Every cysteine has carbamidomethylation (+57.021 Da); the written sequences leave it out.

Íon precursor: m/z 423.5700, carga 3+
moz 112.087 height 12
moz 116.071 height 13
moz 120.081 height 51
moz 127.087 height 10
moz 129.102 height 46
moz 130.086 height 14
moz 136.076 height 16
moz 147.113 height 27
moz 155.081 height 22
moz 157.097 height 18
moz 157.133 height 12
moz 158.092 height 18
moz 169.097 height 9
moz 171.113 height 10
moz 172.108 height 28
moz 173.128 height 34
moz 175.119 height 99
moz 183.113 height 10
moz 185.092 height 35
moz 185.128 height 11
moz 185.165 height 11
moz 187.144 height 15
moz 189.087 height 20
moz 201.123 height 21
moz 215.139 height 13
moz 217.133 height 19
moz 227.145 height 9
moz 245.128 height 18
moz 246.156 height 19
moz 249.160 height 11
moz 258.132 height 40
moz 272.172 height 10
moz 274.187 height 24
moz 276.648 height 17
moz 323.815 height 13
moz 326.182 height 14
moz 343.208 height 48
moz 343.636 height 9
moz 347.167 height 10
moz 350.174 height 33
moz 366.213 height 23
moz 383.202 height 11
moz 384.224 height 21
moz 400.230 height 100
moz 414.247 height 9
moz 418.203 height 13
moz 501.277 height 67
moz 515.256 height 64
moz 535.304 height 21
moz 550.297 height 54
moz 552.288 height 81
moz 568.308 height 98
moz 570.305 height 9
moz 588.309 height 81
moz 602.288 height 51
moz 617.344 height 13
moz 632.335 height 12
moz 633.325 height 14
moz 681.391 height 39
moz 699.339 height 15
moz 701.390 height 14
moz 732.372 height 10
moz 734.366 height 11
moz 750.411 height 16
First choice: KGPTPSLSTGPAR - high, 99%
Mods: none
Monoisotopic mass: 1267.6884 Da
Mass error: -0.2 ppm
Cleavages seen: 8 of 12
Protein: MAM and LDL-receptor class A domain-containing protein 1 (MALRD1, A0A2B4S394)
Taxon: Stylophora pistillata
What each peak is: {"imm(R-NH3)": 112.09, "internal GP-CO": 127.09, "internal GP": 155.08, "internal PS-CO": 157.10, "y1-NH3": 158.09, "b2-NH3": 169.10, "y3^2": 172.11, "internal SL-CO": 173.13, "y1": 175.12, "internal SL-H2O": 183.11, "internal PS": 185.09, "internal ST": 189.09, "internal SL": 201.12, "y2": 246.16, "y3-NH3": 326.18, "y3": 343.21, "b4-H2O": 366.21, "y4-NH3": 383.20, "b4": 384.22, "y4": 400.23, "y5": 501.28, "b6-H2O": 550.30, "b6": 568.31, "y6": 588.31, "b7": 681.39, "y7": 701.39, "b8-H2O": 750.41}

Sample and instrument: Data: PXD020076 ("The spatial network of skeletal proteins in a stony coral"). The origin of the sample is Stylophora pistillata. Sample conditions: material: skeleton (cleaned skeletal powder); treatment: BS3 cross-linking; extract: EDTA-insoluble skeletal organic matrix. Enzymatic digestion was performed using trypsin. Source instrument: Q Exactive HF.